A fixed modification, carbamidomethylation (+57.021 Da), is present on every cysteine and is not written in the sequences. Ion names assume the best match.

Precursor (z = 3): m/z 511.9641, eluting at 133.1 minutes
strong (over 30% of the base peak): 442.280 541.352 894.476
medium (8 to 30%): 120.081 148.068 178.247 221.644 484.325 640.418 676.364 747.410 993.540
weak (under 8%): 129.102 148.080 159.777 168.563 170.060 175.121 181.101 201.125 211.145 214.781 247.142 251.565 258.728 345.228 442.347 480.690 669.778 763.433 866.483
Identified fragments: 442.28 is y4; 894.48 is b8; 541.35 is y5; 747.41 is b7; 120.08 is imm F; 221.64 is y4^2+; 640.42 is y6; 993.54 is b9; 676.36 is b6; 175.12 is y1; 345.23 is y3; 866.48 is a8; 211.15 is int. PI
Assignment: KIDTFAAFVVPIGR
Confidence in the match: 0.99
Close rivals: none close
Error: -0.7 ppm; Matched intensity: 74%; Bond coverage: 7 of 13; Source protein: Methyltransferase domain-containing protein (metl-13, Q17539); Location: 285-298; Neutral mass: 1532.870 Da

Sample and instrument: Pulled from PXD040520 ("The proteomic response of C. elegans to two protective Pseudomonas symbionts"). Taxon: Caenorhabditis elegans. The sample: material: whole body; genotype: wild type; treatment: Pseudomonas lurida MYb11; time: 12 h post L4 (young adult); medium: peptone-free medium plates. Digested with trypsin. These are HCD spectra acquired on Orbitrap Fusion Lumos.